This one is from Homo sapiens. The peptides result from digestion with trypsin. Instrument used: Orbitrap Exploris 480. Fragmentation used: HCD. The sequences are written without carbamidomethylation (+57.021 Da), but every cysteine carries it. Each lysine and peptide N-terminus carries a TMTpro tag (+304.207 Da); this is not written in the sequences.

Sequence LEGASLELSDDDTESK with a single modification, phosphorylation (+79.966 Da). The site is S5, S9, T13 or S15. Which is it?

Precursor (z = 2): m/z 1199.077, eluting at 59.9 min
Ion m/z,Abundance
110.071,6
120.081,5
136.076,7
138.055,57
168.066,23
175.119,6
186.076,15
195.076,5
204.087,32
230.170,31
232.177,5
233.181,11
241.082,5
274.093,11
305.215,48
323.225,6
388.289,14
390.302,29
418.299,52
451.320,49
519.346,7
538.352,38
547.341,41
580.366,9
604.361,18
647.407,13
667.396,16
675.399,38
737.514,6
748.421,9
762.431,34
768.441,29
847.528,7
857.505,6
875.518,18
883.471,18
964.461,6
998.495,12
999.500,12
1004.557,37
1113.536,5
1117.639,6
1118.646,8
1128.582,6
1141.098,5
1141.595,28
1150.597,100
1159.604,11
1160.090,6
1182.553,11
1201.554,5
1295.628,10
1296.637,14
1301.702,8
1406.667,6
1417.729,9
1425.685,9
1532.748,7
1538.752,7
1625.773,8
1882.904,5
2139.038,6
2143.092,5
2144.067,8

Putting the modification on S9 matches b5 at 762.431, b6 at 875.518 and b7 at 1004.557; putting it on S5 does not. The signal assigned to y4 at 768.441, y5 at 883.471 and y6 at 998.495 is compatible with S9 and not with T13. Fits S9, not S15: y2 at 538.352, y4 at 768.441 and y5 at 883.471. The modification sits at S9, so the peptide is LEGASLELS[Phospho]DDDTESK.

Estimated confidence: firm, 99%
Identified fragments: tag ion at 305.22; a1 at 390.30; b1 at 418.30; y1 at 451.32; a2 at 519.35; y2 at 538.35; b2 at 547.34; b3 at 604.36; a4 at 647.41; y3 at 667.40; b4 at 675.40; b5 at 762.43; y4 at 768.44; b6-H2O at 857.51; b6 at 875.52; y5 at 883.47; y6 at 998.50; y6+i at 999.50; b7 at 1004.56; b8 at 1117.64; b8+i at 1118.65; y8-H3PO4 at 1182.55; y9-H3PO4 at 1295.63; y9-H3PO4+i at 1296.64; b10-H3PO4 at 1301.70